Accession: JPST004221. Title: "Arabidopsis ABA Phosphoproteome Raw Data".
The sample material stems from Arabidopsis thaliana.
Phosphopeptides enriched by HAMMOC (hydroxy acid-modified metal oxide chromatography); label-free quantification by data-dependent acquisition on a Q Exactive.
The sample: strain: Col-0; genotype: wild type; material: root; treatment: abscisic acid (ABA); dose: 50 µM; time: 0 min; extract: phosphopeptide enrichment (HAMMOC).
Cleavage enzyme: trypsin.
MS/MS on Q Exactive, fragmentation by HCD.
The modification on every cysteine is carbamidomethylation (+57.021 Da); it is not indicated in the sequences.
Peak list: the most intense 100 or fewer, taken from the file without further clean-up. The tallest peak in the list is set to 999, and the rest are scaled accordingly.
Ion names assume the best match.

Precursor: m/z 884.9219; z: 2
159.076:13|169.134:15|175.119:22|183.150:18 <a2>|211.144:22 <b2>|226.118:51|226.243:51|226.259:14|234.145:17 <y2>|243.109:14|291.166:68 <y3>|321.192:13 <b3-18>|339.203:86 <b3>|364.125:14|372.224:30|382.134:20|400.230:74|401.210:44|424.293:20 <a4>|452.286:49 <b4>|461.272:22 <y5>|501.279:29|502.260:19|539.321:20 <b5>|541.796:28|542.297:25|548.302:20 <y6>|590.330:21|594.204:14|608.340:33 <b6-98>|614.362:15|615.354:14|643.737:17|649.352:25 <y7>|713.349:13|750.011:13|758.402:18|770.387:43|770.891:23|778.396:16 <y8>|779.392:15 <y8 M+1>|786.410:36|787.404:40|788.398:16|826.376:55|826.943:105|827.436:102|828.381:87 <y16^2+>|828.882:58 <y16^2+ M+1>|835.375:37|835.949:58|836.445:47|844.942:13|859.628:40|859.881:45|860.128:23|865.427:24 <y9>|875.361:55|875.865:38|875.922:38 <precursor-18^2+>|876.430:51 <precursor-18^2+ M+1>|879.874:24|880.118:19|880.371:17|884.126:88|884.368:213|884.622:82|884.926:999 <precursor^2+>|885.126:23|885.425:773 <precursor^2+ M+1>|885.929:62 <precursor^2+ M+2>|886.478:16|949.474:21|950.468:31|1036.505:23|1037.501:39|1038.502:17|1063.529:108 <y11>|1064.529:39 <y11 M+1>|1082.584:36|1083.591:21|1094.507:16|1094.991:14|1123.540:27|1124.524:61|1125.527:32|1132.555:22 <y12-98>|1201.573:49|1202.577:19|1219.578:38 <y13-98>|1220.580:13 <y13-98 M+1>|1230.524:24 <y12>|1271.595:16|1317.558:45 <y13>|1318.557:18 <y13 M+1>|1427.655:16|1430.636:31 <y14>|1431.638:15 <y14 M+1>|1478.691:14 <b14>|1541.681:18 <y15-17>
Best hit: LPQLSS[Phospho]PTSETSGIGSK (high, 99%)
Mods: phosphorylation on S6
Precursor error: +0.0 ppm
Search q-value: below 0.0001
Protein: NAC transcription factor 47 (NAC047, Q84TD6)
Species: Arabidopsis thaliana